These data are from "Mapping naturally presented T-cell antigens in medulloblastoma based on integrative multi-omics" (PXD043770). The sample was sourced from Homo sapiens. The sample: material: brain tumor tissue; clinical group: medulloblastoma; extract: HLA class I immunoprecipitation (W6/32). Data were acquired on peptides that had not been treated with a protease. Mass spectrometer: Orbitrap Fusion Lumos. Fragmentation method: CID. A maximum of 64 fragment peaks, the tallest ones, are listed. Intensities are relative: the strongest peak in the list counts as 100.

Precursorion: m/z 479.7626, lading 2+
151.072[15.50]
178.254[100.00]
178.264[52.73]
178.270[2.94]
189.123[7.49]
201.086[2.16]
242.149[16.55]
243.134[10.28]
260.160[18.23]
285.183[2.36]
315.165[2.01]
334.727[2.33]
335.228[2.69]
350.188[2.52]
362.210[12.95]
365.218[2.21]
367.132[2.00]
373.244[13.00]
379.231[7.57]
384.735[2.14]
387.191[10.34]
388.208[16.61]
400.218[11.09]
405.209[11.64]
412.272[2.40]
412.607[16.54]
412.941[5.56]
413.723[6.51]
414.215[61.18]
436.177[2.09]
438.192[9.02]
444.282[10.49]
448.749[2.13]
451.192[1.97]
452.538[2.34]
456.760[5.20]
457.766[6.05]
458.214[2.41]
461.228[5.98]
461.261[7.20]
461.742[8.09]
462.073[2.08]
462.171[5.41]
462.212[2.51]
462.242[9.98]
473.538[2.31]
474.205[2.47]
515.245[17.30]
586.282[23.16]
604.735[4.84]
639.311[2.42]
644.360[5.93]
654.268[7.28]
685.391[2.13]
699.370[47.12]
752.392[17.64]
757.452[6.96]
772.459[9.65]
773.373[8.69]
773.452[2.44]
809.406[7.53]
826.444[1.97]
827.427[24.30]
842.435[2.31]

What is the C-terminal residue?
Leucine or isoleucine, L/I.

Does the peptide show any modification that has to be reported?
No modification to report.

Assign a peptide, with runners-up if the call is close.
GEKEAALQL
Reliability: 0.99
Alternative assignments: none in contention

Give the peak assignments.
242.15  y2-H2O
243.13  y2-NH3
260.16  y2
315.17  b3
350.19  b7²⁺
373.24  y3
400.22  internal KEAA
405.21  b8-H2O²⁺
414.22  b8²⁺
444.28  y4
515.25  b5
586.28  b6
644.36  y6
699.37  b7
772.46  y7
809.41  b8-H2O
827.43  b8

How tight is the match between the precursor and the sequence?
Error in ppm: -2.6 (calculated m/z 479.7638).

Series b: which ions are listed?
b3, b5, b6, b7 and b8.

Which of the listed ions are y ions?
y2, y3, y4, y6 and y7.